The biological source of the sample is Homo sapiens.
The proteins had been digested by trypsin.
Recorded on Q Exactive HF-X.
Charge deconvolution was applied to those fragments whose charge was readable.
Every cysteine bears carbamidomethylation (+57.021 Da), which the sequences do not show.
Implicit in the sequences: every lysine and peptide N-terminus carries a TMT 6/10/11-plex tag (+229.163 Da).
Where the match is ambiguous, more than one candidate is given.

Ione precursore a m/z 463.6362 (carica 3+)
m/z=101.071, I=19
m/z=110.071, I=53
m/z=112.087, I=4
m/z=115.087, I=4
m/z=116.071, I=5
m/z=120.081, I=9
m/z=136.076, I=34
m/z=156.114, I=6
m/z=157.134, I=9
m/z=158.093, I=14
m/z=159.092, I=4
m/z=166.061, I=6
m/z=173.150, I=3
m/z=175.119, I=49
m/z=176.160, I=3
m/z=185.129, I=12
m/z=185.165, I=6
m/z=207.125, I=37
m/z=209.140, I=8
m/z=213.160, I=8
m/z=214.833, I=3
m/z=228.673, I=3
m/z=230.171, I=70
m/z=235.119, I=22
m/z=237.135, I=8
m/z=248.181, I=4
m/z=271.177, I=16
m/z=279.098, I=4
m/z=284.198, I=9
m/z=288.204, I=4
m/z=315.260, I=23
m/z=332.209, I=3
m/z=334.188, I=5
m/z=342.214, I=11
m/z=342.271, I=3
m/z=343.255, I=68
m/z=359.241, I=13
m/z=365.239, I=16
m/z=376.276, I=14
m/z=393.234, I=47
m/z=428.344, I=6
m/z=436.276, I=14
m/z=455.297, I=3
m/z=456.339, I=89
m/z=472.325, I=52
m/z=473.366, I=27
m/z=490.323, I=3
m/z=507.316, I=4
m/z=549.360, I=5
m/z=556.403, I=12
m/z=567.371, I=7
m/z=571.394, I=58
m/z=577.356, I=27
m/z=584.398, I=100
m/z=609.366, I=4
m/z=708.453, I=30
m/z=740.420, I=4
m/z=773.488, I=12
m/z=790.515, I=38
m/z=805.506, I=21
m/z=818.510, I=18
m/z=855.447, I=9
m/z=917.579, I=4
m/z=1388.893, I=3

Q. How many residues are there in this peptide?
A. The peptide has 10 residues.

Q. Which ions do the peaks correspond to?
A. y1 +R 175.119; y2 +L 288.204; y3 +A 359.241; y4 +I 472.325; y5 +V 571.394; y6 +H 708.453; y7 +P 805.506; b1 +I 343.255; b2 +L 456.339; b3 +Q 584.398; b5 +PH 818.510; b6 +V 917.579; y1-NH3 158.093; y2-NH3 271.177; y3-NH3 342.214; y4-NH3 455.297; b3-NH3 567.371; a1 315.260; a2 428.344; a3 556.403; a5 790.515; prec 1388.893; int(IA-CO) 157.134; int(IA) 185.129; int(VI-CO) 185.165; int(PH-CO) 207.125; int(HV-CO) 209.140; int(VI) 213.160; int(PH) 235.119; int(HV) 237.135; int(VIA) 284.198; int(PHV) 334.188; imm. Q 101.071; imm. H 110.071; imm. R-NH3 112.087; cleaved tag 230.171

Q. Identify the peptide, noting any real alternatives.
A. ILQPHVIALR
Posterior probability: 0.99
Next best: nothing close

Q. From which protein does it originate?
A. Intermembrane lipid transfer protein VPS13A (VPS13A, Q96RL7), residues 2614 to 2623.

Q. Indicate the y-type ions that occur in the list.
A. y1, y2, y3, y4, y5, y6 and y7.

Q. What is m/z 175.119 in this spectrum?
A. Peak at m/z 175.119, assigned y1: the last residue (R), charge 1+.

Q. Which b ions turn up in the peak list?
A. b1, b2, b3, b5 and b6.